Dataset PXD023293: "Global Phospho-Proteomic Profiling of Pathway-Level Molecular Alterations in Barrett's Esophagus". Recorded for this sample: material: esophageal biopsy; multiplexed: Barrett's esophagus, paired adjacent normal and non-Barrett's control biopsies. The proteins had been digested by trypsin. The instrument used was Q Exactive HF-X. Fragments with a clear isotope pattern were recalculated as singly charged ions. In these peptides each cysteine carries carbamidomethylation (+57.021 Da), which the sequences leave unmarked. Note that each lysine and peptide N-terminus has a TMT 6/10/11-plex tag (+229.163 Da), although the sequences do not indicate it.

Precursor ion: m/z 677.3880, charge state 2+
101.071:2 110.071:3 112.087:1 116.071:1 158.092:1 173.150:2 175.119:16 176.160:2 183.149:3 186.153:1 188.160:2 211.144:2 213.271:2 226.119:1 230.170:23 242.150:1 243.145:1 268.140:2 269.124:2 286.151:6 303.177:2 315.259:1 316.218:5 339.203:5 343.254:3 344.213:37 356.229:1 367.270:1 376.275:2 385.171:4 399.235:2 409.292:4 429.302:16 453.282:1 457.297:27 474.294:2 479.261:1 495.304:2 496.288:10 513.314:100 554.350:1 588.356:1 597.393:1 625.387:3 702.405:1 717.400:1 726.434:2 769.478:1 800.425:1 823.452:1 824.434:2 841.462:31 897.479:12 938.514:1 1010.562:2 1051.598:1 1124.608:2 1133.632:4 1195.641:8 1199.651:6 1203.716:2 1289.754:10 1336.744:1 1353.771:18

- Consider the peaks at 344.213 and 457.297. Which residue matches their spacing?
  Observed difference: 113.084. Matching residue: leucine or isoleucine (L/I). Residue mass: 113.084.

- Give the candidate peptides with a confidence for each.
  NLPATDPLQR 0.99

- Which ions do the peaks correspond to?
  y1 (175.119), y2 (303.177), y4 (513.314), y7 (800.425), y8 (897.479), y9 (1010.562), b1 (344.213), b2 (457.297), b3 (554.350), b4 (625.387), b5 (726.434), b6 (841.462), b7 (938.514), b8 (1051.598), y1-NH3 (158.092), y2-NH3 (286.151), y3-NH3 (399.235), y4-H2O (495.304), y4-NH3 (496.288), b6-H2O (823.452), b6-NH3 (824.434), a1 (316.218), a2 (429.302), a4 (597.393), parent (1353.771), internal LP-CO (183.149), internal LP (211.144), internal LQ (242.150), internal PLQ (339.203), internal PATD (385.171), Q immonium (101.071), R-NH3 immonium (112.087), tag ion (230.170)

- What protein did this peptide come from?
  Extracellular matrix protein 1 (ECM1, Q16610), residues 324 to 333.

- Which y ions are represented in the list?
  y1, y2, y4, y7, y8 and y9.

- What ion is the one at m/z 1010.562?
  The peak at m/z 1010.562 comes from y9, that is, the last 9 residues (LPATDPLQR), charge 1+.